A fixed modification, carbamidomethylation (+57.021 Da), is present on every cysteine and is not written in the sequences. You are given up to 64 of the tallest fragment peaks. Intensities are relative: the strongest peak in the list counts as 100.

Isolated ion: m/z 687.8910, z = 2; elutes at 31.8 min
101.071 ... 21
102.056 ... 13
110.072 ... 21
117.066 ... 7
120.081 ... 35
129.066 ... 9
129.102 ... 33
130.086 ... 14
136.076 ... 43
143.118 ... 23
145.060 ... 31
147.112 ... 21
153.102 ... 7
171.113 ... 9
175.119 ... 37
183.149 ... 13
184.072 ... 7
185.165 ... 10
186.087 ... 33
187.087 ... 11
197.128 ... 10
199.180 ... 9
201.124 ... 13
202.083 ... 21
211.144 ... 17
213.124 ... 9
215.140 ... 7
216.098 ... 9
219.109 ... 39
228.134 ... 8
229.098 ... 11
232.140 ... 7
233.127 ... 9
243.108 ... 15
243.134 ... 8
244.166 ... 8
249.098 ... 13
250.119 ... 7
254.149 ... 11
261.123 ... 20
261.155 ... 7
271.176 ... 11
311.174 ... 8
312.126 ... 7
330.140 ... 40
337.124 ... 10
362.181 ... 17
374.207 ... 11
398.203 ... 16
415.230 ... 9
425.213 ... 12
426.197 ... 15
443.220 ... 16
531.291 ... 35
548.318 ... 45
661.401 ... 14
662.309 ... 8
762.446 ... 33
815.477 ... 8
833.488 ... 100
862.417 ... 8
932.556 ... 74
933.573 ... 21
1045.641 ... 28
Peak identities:
101.071 Imm-Q
117.066 a2
136.076 Imm-Y
143.118 int. VA-28
145.060 b2
171.113 int. VA
175.119 y1
183.149 int. LP-28
184.072 b3-18
186.087 int. GQ
197.128 int. TL-18
202.083 b3
211.144 int. LP
215.140 int. TL
233.127 int. PY-28
243.108 int. GGQ
261.123 int. PY
271.176 y2-17
312.126 b4-18
330.140 b4
374.207 int. LPY
415.230 a5
425.213 b5-18
426.197 b5-17
443.220 b5
531.291 y4-17
548.318 y4
661.401 y5
762.446 y6
815.477 y7-18
833.488 y7
932.556 y8
1045.641 y9
Candidate: SGGQLVATLPYIR
Certainty: 0.99
Other possibilities: none found
PTMs: none; Formula: C62H103N17O18; Precursor mass error: +0.5 ppm; Cleavages seen: 9 of 12; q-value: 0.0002; Protein match: DNA-directed RNA polymerase subunit beta (PF3D7_0215700, O96236); Order not fixed by the main ion series: S1-G2, P10-I12

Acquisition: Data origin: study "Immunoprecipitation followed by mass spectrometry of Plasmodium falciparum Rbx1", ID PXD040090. Sample: Plasmodium falciparum 3D7. Sample details: genotype: episomal PfRbx1-myc expression; treatment: Myc-Trap immunoprecipitation; extract: anti-Myc immunoprecipitate eluate. Proteins were cut into peptides with trypsin. For these measurements the instrument was Q Exactive HF and fragmentation was done by HCD.